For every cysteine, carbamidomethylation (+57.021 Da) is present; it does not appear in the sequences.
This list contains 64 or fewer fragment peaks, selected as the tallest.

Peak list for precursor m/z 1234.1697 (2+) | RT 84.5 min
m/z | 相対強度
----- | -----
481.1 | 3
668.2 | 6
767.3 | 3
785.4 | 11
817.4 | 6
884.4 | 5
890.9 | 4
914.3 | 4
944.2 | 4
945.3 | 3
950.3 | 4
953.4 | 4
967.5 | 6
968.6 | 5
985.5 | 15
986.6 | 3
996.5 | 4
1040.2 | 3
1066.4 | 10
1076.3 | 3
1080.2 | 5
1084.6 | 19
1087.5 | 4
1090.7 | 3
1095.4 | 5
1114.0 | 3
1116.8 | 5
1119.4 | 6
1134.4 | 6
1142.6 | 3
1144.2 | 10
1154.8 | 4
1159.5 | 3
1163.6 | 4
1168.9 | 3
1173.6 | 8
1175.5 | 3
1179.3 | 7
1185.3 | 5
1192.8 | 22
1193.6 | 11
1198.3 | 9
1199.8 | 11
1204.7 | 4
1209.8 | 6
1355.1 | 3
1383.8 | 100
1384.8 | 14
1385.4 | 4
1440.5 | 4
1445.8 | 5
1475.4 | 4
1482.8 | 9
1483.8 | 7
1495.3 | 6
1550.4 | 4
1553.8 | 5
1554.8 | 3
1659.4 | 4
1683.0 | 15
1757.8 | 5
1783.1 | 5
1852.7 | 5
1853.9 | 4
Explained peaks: y(7) at 817.4, y(10) at 1173.6, y(12) at 1383.8, y(13) at 1482.8, y(14) at 1553.8, y(15) at 1683.0, b(8) at 785.4, b(10) at 985.5, b(11) at 1084.6, b(10)-H2O at 967.5, b(11)-H2O at 1066.4, b(12)-H2O at 1163.6, b(10)-H2O isotope at 968.6, b(10) isotope at 986.6, y(12) isotope at 1384.8, y(13) isotope at 1483.8, y(14) isotope at 1554.8
Proposed sequence: SITDVVAVEAVPLDQIDQSLVQK
ID confidence: 0.90
Other contenders: nothing close
Modified residues: none | Chemical formula: C108H183N27O38 | Calculated monoisotopic mass: 2466.3217 Da | Precursor error: +1.3 ppm | Intensity explained: 50% | Bond coverage: 6 of 22 | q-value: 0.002 | Termini: one end was not made by the enzyme | Residues the ladder does not order: S1-V8, P12-L13, D14-I16, D17-K23

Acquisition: Digest: trypsin. Acquired with CID fragmentation. Fragments were measured at unit resolution, so match them within 0.5 m/z.